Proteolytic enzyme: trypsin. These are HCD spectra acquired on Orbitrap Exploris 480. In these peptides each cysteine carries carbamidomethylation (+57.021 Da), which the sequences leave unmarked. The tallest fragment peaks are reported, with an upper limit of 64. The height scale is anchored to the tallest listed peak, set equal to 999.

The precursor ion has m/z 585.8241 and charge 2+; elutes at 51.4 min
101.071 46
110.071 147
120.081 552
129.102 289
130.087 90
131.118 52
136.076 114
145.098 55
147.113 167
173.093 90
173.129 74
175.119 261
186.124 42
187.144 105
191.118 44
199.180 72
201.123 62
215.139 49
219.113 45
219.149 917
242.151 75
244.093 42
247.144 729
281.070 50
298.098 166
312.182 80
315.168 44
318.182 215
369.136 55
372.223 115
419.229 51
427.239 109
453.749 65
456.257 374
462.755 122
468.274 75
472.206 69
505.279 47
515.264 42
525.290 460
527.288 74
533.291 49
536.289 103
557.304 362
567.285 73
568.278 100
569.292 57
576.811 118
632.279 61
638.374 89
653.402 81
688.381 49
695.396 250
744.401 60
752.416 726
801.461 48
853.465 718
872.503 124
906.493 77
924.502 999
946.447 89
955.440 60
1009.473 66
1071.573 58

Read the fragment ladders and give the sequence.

Precursor m/z = 585.8241, charge = 2+, neutral mass = 1169.634 Da.

Beginning at water plus a proton (19.018), read the y ions from the C-terminus:
y1 175.119: +156.101 = R
y2 312.182: +137.063 = H
y 525.290: +213.108 = a gap that fits G + R, or N + V (order open)
y 638.374: +113.084 = L/I
y 695.396: +57.022 = G
y 752.416: +57.020 = G
y 853.465: +101.049 = T
y 924.502: +71.037 = A
y 1071.573: +147.071 = F
From: last y ion; to: whole peptide (MH+); difference: 99.07 = V

Take a proton (1.007) as the start and read the b series from the N-terminus:
b2 247.144: +246.137 = a gap that fits F + V (order open)
b3 318.182: +71.038 = A
b4 419.229: +101.047 = T

Partial sequence: VFATGGL{213.108}HR. Leu and Ile weigh the same, so both are written L.

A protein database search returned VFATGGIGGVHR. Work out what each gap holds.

213.108 Da is GGV, whose residues add up to 213.111.
Peptide mass: 1169.631 Da (calculated).

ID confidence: confident, 99%
Peak identities: y1 +R 175.119, y2 +H 312.182, y5 +GGV 525.290, y6 +I 638.374, y7 +G 695.396, y8 +G 752.416, y9 +T 853.465, y9²⁺ 427.239, y10 +A 924.502, y10²⁺ 462.755, y11 +F 1071.573, y11²⁺ 536.289, b2 +VF 247.144, b3 +A 318.182, b4 +T 419.229, y10-H2O 906.493, y10-H2O²⁺ 453.749, y11-H2O²⁺ 527.288, b6-H2O 515.264, a2 219.149, int(AT-CO) 145.098, int(AT) 173.093, int(FA-CO) 191.118, int(FA) 219.113, imm. H 110.071, imm. F 120.081